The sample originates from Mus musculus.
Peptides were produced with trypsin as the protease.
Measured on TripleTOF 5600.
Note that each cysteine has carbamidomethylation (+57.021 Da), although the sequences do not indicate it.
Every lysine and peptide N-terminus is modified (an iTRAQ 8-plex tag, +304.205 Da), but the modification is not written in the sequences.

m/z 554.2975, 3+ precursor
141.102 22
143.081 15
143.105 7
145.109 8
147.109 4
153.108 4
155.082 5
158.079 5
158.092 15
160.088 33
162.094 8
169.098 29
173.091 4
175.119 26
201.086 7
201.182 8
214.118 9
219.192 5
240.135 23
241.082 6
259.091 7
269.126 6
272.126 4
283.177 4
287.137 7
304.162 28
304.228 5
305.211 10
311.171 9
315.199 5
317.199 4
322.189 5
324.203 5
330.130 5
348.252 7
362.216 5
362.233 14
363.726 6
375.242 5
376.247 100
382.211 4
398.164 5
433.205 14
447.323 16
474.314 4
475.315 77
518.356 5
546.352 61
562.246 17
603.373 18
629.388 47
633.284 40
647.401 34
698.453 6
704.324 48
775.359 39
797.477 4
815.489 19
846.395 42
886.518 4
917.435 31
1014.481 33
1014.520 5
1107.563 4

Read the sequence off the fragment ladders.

The precursor, m/z 554.2975 with charge state 3+, has neutral mass 1659.871 Da.

y series, C-terminal residue first, counted from water plus a proton (19.018):
y1 175.119: +156.101 = R
y2 304.162: +129.043 = E
y3 433.205: +129.043 = E
y4 562.246: +129.041 = E
y5 633.284: +71.038 = A
y6 704.324: +71.040 = A
y7 775.359: +71.035 = A
y8 846.395: +71.036 = A
y9 917.435: +71.040 = A
y10 1014.481: +97.046 = P
Step from the last y ion to MH+: 646.40 = tentatively R + W, after taking off the terminal +304.21, order unknown

b ladder, read from the N-terminal end, beginning with a proton (1.007):
b1 376.247: +375.240 = A with the terminal +304.21
b2 475.315: +99.068 = V
b3 546.352: +71.037 = A
b4 647.401: +101.049 = T
b6 815.489: +168.088 = tentatively A + P, order unknown
b7 886.518: +71.029 = A

We match the spectrum to AVATPAAAAAEEER, calculated mass 1659.873 Da.

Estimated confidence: 0.99
Interpreted peaks:
- 175.119: y1
- 304.162: y2
- 433.205: y3
- 562.246: y4
- 633.284: y5
- 704.324: y6
- 775.359: y7
- 846.395: y8
- 917.435: y9
- 1014.481: y10
- 376.247: b1
- 475.315: b2
- 546.352: b3
- 647.401: b4
- 815.489: b6
- 886.518: b7
- 158.092: y1-NH3
- 287.137: y2-NH3
- 629.388: b4-H2O
- 797.477: b6-H2O
- 348.252: a1
- 447.323: a2
- 518.356: a3
- 141.102: int(PA-CO)
- 143.081: int(AA)
- 155.082: int(AT-H2O)
- 169.098: int(PA)
- 173.091: int(AT)
- 201.086: int(AE)
- 214.118: int(AAA)
- 240.135: int(PAA)
- 241.082: int(EE-H2O)
- 259.091: int(EE)
- 272.126: int(AAE)
- 311.171: int(PAAA)
- 330.130: int(AEE)
- 382.211: int(PAAAA)
- 305.211: whole tag